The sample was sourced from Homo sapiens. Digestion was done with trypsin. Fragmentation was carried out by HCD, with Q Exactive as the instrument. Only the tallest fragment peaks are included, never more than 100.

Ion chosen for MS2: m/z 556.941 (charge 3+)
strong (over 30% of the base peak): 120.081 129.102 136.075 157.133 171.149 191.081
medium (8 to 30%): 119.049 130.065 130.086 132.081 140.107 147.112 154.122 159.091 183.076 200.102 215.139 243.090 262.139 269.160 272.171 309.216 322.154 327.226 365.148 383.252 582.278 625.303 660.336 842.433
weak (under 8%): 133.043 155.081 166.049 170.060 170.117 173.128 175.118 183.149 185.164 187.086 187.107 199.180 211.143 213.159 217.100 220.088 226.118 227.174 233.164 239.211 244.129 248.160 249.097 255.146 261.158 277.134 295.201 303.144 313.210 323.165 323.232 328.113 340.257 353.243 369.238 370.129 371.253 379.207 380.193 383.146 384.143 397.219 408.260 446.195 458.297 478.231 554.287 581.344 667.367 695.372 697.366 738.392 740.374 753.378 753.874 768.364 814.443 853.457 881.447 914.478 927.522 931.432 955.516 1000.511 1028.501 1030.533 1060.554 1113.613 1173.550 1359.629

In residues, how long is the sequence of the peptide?
It contains 13 residues.

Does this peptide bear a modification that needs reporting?
No modifications to list.

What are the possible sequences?
YWCRPPQIFLCDK (confidence 99%)

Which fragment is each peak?
F immonium at 120.081 | y1-H2O at 129.102 | y1-NH3 at 130.086 | Y immonium at 136.075 | y1 at 147.112 | W immonium at 159.091 | y3++ at 183.076 | y2-H2O at 244.129 | y2 at 262.139 | a2 at 322.154 | y3 at 365.148 | int(WCR) at 446.195 | y4 at 478.231 | y5 at 625.303 | y11++ at 660.336 | y6 at 738.392 | y12++ at 753.378 | b7 at 931.432 | y9 at 1060.554 | b9-H2O at 1173.550

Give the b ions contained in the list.
b7.